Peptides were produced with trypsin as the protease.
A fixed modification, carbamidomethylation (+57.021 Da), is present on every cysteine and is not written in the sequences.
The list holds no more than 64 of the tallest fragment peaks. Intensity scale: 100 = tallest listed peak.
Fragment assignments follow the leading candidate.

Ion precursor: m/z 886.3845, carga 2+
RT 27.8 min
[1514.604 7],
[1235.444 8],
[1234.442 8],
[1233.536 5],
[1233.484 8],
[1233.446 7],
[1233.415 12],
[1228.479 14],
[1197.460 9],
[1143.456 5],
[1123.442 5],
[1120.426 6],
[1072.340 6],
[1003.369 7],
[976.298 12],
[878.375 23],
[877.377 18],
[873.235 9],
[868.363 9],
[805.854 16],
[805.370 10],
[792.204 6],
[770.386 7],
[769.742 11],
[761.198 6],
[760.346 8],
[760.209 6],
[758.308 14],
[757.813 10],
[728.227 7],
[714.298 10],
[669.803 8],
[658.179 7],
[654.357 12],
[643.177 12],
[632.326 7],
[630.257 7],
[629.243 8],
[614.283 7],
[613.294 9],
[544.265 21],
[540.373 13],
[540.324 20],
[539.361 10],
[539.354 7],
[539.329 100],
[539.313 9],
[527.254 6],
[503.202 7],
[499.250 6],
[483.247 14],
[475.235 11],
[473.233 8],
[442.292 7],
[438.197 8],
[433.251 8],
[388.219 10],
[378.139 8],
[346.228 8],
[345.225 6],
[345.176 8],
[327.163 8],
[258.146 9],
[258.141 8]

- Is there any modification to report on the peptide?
  Reportable modification: yes; phosphorylation on Y9.

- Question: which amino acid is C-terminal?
  Arginine, R.

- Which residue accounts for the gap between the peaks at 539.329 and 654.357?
  Peak-to-peak difference 115.028; matches aspartate (D), residue mass 115.027.

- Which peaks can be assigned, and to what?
  y3+ +GLR 345.225, y5+ +PP 539.329, y6+ +D 654.357, y10+ 1228.479, y12++ +QA 714.298, y13+ +S 1514.604, y13++ 757.813, b3+ +SGI 258.146, b4+ +S 345.176, b5+ +Q 473.233, b6+ +A 544.265, b8+ +SE 760.346, b9+ +Y(ph) 1003.369, b11+ +DD 1233.415, y9-H2O+ 1123.442, y14-NH3++ 805.854, b4-H2O+ 327.163, b6-NH3+ 527.254, b7-H2O+ 613.294, b7-NH3+ 614.283, parent-H2O++ 877.377, y13++ isotope 758.308

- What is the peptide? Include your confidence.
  {"SGISQASEY(ph)DDPPGLR": 0.99}

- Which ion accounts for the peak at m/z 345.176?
  The peak at m/z 345.176 is the ion b4+, which here means the first 4 residues (SGIS), charge 1+.

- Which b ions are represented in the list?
  b3, b4, b5, b6, b8, b9 and b11.

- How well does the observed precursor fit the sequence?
  The error is +4.7 ppm relative to the theoretical m/z of 886.3804.

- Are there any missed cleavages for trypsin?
  There are none.